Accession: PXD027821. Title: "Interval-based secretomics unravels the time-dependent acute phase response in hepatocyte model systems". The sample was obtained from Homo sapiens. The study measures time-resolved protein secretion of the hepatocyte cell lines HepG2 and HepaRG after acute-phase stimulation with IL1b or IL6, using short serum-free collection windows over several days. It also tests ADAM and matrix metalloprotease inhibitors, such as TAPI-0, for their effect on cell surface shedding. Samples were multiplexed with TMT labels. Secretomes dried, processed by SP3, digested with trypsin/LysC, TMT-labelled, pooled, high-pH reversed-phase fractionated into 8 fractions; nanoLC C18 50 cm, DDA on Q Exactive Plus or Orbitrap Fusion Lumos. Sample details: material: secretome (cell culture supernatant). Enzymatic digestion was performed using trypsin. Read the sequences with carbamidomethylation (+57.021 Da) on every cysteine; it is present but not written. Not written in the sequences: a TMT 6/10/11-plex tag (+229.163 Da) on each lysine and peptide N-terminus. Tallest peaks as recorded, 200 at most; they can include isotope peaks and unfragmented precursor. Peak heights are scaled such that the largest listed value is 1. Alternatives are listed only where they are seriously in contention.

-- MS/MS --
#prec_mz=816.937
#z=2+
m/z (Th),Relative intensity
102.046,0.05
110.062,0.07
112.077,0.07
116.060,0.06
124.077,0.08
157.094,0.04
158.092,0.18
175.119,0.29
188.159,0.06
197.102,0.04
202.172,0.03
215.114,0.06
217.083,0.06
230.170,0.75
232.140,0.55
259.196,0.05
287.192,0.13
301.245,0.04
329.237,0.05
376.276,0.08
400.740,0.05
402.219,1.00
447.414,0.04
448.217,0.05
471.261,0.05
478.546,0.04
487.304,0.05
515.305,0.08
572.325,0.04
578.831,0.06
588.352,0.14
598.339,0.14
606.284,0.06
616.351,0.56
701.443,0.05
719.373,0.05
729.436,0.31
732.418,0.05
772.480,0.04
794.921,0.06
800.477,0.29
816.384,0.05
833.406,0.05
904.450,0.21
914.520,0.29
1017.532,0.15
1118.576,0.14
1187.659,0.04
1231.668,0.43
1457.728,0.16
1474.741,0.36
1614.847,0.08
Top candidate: GDLTIANLGTSEGR (0.90)
Modified residues: only the fixed ones | Molecular formula: C65[13C]4H118N19[15N]O25 | Calculated mass: 1631.8682 Da | Bonds covered: 11 of 13 | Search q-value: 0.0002 | Source protein: Hepatocyte growth factor receptor (MET, P08581) | Position in protein: 448-461 | Species: Homo sapiens | Precursor neutral mass: 1631.859 Da | Residues the ladder does not order: G9-T10, S11-E12
Matched peaks: 158.092 = y(1)-NH3 | 175.119 = y(1) | 215.114 = y(2)-NH3 | 217.083 = internal-SE | 230.170 = intact tag | 232.140 = y(2) | 259.196 = a(1) | 287.192 = b(1) | 402.219 = b(2) | 448.217 = y(4) | 487.304 = a(3) | 515.305 = b(3) | 588.352 = a(4) | 598.339 = b(4)-H2O | 606.284 = y(6) | 616.351 = b(4) | 701.443 = a(5) | 719.373 = y(7) | 729.436 = b(5) | 772.480 = a(6) | 800.477 = b(6) | 833.406 = y(8) | 904.450 = y(9) | 914.520 = b(7) | 1017.532 = y(10) | 1118.576 = y(11) | 1231.668 = y(12)